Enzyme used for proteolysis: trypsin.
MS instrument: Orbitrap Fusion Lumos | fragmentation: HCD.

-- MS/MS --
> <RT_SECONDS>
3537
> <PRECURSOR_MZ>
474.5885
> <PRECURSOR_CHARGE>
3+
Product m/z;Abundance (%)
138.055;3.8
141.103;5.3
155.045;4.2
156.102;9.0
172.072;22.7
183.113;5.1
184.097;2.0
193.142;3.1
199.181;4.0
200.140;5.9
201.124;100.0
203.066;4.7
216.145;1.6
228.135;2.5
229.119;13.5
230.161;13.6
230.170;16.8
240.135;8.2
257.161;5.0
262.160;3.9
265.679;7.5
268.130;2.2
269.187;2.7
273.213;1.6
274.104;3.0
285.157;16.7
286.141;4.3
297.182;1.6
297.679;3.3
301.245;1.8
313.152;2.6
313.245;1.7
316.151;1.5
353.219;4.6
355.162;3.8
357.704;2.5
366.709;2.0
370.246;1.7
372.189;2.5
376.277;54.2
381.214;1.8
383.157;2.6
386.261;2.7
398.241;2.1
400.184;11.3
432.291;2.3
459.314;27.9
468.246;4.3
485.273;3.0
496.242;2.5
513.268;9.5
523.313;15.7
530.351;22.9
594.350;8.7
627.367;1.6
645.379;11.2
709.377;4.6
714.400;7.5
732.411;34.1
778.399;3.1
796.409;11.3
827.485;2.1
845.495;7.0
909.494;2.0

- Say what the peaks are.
  376.277 y1+, 523.313 y2+, 262.160 y2++, 594.350 y3+, 297.679 y3++, 709.377 y4+, 796.409 y5+, 909.494 y6+, 229.119 b2+, 286.141 b3+, 400.184 b4+, 513.268 b5+, 459.314 y2-CH4SO+, 230.161 y2-CH4SO++, 530.351 y3-CH4SO+, 265.679 y3-CH4SO++, 645.379 y4-CH4SO+, 732.411 y5-CH4SO+, 778.399 y5-H2O+, 845.495 y6-CH4SO+, 268.130 b3-H2O+, 383.157 b4-NH3+, 496.242 b5-NH3+, 201.124 a2+, 372.189 a4+, 485.273 a5+, 172.072 internal-GN, 200.140 internal-NI-CO, 203.066 internal-SD, 228.135 internal-NI, 274.104 internal-SDA, 285.157 internal-IGN, 316.151 internal-ISD, 398.241 internal-IGNI, 230.170 whole tag

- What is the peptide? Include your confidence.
  DIGNIISDAM[+15.9949]K[+229.1629]
Est. probability: 0.99